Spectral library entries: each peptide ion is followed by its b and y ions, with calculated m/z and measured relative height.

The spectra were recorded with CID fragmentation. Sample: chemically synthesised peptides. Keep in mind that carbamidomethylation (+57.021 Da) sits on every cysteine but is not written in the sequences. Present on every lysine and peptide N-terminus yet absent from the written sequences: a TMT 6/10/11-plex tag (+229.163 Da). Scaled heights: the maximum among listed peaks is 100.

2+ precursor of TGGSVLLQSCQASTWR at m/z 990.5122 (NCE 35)
331.218 8 b1
361.198 5 y2
388.239 6 b2
445.261 15 b3
462.246 3 y3
532.293 40 b4
549.278 10 y4
620.315 10 y5
631.361 61 b5
744.445 100 b6
748.374 13 y6
768.385 1 y13++
796.896 2 y14++
825.407 1 y15++
857.529 64 b7
908.404 19 y7
995.436 6 y8
1072.620 13 b9
1123.495 56 y9
1232.651 5 b10
1236.579 56 y10
1349.663 55 y11
1360.709 11 b11
1431.746 15 b12
1448.731 14 y12
1518.778 8 b13
1535.763 7 y13
1592.785 6 y14
1619.826 6 b14
1649.806 25 y15
1805.905 8 b15

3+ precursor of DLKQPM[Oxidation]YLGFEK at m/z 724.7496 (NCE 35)
345.197 14 b1
376.276 14 y1
408.273 14 b3++
458.281 14 b2
472.302 71 b4++
505.318 14 y2
520.829 14 b5++
594.347 29 b6++
652.387 29 y3
675.878 43 b7++
709.408 100 y4
760.931 14 b9++
822.492 29 y5
834.465 14 b10++
914.526 29 y11++
943.598 29 b4
985.556 29 y6

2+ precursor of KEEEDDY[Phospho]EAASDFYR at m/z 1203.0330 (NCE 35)
485.251 34 y3
587.428 13 b1
600.278 5 y4
601.232 2 y9++
658.745 1 y10++
687.310 9 y5
716.471 17 b2
724.323 2 b7++
758.347 7 y6
780.780 2 y12++
788.845 2 b8++
824.363 3 b9++
829.384 23 y7
845.513 14 b3
859.882 6 b10++
903.398 3 b11++
909.823 3 y14++
958.427 14 y8
960.911 9 b12++
974.556 24 b4
1034.445 3 b13++
1089.583 100 b5
1115.977 17 b14++
1204.610 8 b6
1316.483 40 y10
1431.510 8 y11
1447.639 2 b7
1560.553 4 y12
1576.682 9 b8
1647.719 4 b9
1689.595 2 y13
1718.756 5 b10
1805.788 1 b11
1818.638 3 y14
1920.815 11 b12

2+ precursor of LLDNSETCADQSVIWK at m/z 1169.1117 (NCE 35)
343.254 6 b1
376.276 17 y1
456.338 10 b2
562.355 55 y2
571.365 62 b3
668.350 1 y9++
675.439 37 y3
685.408 11 b4
772.440 9 b5
774.508 11 y4
861.540 17 y5
883.933 3 y13++
901.483 31 b6
989.598 73 y6
1002.531 15 b7
1104.625 23 y7
1175.662 5 y8
1233.598 14 b9
1335.693 21 y9
1348.625 100 b10
1436.740 27 y10
1476.684 18 b11
1563.716 13 b12
1565.783 8 y11
1652.815 11 y12
1662.784 24 b13
1766.858 48 y13
1775.868 43 b14
1881.885 11 y14
1961.948 14 b15
1994.969 8 y15

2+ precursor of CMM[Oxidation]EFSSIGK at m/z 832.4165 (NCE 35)
376.276 47 y1
390.201 44 b1
433.297 100 y2
434.260 14 y6++
521.241 35 b2
546.381 35 y3
572.299 1 y8++
633.413 51 y4
668.277 15 b3
720.445 92 y5
797.319 40 b4
867.514 83 y6
944.388 36 b5
996.556 42 y7
1031.420 19 b6
1118.452 25 b7
1143.592 14 y8
1231.536 38 b8
1274.632 18 y9
1288.557 19 b9